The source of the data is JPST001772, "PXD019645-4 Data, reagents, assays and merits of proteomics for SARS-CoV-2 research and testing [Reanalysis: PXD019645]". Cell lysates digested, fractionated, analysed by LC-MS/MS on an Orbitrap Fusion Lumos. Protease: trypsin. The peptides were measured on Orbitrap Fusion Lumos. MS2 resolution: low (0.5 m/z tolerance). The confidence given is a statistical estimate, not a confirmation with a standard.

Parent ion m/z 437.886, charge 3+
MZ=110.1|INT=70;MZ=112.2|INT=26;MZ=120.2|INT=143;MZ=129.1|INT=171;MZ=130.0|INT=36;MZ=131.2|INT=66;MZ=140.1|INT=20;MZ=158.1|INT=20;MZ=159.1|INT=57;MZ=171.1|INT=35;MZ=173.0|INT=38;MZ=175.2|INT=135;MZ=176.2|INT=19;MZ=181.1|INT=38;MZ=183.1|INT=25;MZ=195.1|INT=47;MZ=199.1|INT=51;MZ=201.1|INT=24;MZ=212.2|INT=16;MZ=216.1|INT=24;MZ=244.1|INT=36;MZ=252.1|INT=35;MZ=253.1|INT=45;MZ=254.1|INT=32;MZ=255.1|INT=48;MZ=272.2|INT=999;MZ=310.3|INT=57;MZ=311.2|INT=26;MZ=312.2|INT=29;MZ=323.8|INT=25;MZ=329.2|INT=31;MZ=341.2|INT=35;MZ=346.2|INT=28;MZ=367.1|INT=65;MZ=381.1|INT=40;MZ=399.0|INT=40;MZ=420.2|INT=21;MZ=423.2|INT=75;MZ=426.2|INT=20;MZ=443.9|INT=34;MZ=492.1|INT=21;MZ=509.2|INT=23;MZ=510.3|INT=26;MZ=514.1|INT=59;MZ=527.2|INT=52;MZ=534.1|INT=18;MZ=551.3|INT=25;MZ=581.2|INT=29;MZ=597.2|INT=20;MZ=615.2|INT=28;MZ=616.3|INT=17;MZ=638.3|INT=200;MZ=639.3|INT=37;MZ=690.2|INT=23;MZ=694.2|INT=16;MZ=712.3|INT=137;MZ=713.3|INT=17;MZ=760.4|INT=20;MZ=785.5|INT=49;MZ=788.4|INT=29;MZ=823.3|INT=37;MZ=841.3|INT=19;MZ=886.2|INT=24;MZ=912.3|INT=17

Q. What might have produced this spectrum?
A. KAEPTFGGHDPR (confident, 99%)

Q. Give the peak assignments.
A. 110.1 -> imm H; 120.2 -> imm F; 175.2 -> y_1; 272.2 -> y_2; 329.2 -> b_3; 426.2 -> b_4; 443.9 -> y_8 2+; 510.3 -> b_5-NH3; 527.2 -> b_5; 581.2 -> y_5; 638.3 -> y_6; 639.3 -> y_6 iso1; 785.5 -> y_7; 788.4 -> b_8